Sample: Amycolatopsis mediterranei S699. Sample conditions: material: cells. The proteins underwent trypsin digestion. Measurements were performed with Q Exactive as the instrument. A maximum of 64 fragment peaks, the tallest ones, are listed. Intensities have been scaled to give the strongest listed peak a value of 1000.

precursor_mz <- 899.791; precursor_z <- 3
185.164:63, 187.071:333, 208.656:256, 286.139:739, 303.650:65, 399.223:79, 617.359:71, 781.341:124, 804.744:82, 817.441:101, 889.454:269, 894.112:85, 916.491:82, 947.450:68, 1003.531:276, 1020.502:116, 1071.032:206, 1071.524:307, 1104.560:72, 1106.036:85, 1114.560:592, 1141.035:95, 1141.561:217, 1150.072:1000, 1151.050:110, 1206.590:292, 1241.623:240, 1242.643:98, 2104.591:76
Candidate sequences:
#1 GEVIASTFDRPPADHTSVAELSIER (0.90)
Modifications: none; Chemical formula: C116H185N33O41; Protein: Transcription termination factor Rho (rho, A0A9R0P577); Location: 465-489; Residues whose order the peaks leave open: G1-E2, F8-D9, R10-T16, S17-V18, A19-E20, L21-R25
Peak assignments: 617.359 is y5, 817.441 is y7, 1003.531 is y9, 889.454 is y16 2+, 1020.502 is y18 2+, 1071.032 is y19 2+, 1114.560 is y20 2+, 1150.072 is y21 2+, 1206.590 is y22 2+, 804.744 is y22 3+, 187.071 is b2, 286.139 is b3, 399.223 is b4, 1106.036 is y20-NH3 2+, 1141.561 is y21-NH3 2+, 894.112 is p-NH3 3+